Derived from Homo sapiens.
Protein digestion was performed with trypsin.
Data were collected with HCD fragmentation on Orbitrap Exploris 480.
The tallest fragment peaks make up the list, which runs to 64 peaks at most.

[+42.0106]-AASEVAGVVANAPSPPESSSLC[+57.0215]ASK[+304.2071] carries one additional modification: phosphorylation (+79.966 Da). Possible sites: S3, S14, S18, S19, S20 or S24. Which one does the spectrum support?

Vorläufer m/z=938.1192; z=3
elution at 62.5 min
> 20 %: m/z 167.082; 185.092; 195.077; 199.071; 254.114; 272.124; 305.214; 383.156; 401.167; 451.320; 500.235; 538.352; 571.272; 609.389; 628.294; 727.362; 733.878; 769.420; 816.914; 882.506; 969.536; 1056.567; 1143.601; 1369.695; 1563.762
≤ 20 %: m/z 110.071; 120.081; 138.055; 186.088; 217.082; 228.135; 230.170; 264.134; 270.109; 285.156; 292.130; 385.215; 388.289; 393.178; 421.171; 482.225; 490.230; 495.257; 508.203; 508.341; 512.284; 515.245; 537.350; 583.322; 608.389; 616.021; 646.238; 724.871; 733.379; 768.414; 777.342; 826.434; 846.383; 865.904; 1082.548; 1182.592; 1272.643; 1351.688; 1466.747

The site of modification is S14; the peptide is [+42.0106]-AASEVAGVVANAPS[+79.9663]PPESSSLC[+57.0215]ASK[+304.2071]. S14, not S18, is consistent with y11^2 at 733.878, y8 at 1143.601 and y10 at 1369.695. Compatible with y11^2 at 733.878, y8 at 1143.601 and y10 at 1369.695: S14. Not compatible: S19. When tested against y11^2 at 733.878, y8 at 1143.601 and y10 at 1369.695, the placement at S14 holds and the placement at S20 does not.

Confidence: 99%
Peak labels: 167.082 = b2-H2O, 185.092 = b2, 186.088 = internal AN, 199.071 = internal SE-H2O, 217.082 = internal SE, 228.135 = internal VAG, 254.114 = b3-H2O, 272.124 = b3, 285.156 = internal VAN, 305.214 = whole tag, 383.156 = b4-H2O, 385.215 = y4^2, 401.167 = b4, 451.320 = y1, 482.225 = b5-H2O, 500.235 = b5, 538.352 = y2, 571.272 = b6, 609.389 = y3, 628.294 = b7, 724.871 = y11-H2O^2, 727.362 = b8, 733.878 = y11^2, 769.420 = y4, 816.914 = y13-H3PO4^2, 826.434 = b9, 865.904 = y13^2, 882.506 = y5, 969.536 = y6, 1056.567 = y7, 1082.548 = b12, 1143.601 = y8, 1272.643 = y9, 1351.688 = y10-H2O, 1369.695 = y10, 1466.747 = y11